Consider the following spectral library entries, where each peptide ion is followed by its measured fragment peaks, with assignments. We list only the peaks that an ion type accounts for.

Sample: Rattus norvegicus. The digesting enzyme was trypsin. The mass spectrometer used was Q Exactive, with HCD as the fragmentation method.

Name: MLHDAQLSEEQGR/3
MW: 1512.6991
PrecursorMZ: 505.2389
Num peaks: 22
175.119 173 y1
189.087 126 int SE-CO
201.123 70 int LS
217.082 102 int SE
217.136 120 a2
232.140 131 y2
253.092 198 int HD
259.093 58 int EE
343.171 159 y3-NH3
360.198 335 y3
382.194 464 b3
452.187 136 int HDAQ
471.232 148 y4-H2O
489.242 613 y4
497.217 331 b4
568.253 243 b5
600.271 142 y5-H2O
618.283 666 y5
696.314 489 b6
705.315 999 y6
809.400 134 b7
818.398 165 y7
Chance of being right: 0.99

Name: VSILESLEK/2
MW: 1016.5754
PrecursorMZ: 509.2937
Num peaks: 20
147.112 194 y1
159.113 327 a2
173.128 270 int SI-CO
187.107 340 b2
199.180 243 int IL-CO
201.123 192 int SI
227.175 112 int IL
243.134 112 int LE
258.145 98 y2-H2O
276.154 168 y2
282.181 179 b3-H2O
312.155 139 int LES-H2O
330.165 126 int LES
389.240 106 y3
476.273 371 y4
587.303 114 y5-H2O
605.314 560 y5
718.397 999 y6
831.481 507 y7
918.513 724 y8
Chance of being right: 0.99

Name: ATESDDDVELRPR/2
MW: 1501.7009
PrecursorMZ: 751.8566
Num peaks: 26
145.096 135 a2
155.081 264 b2-H2O
173.092 111 b2
175.119 387 y1
272.170 492 y2
284.123 250 b3-H2O
385.236 947 y6++
411.244 84 y3-NH3
428.275 71 y3
442.750 926 y7++
500.264 999 y8++
524.328 141 y4-NH3
541.355 526 y4
601.288 572 y10++
653.370 258 y5-NH3
656.806 93 y11-H2O++
665.813 151 y11++
716.345 132 y12++
742.857 486 precursor-H2O++
743.361 758 precursor-H2O++ iso1
769.463 267 y6
867.459 91 y7-NH3
884.498 235 y7
1097.533 105 y9-NH3
1184.567 357 y10-NH3
1231.553 107 b11
Chance of being right: 0.99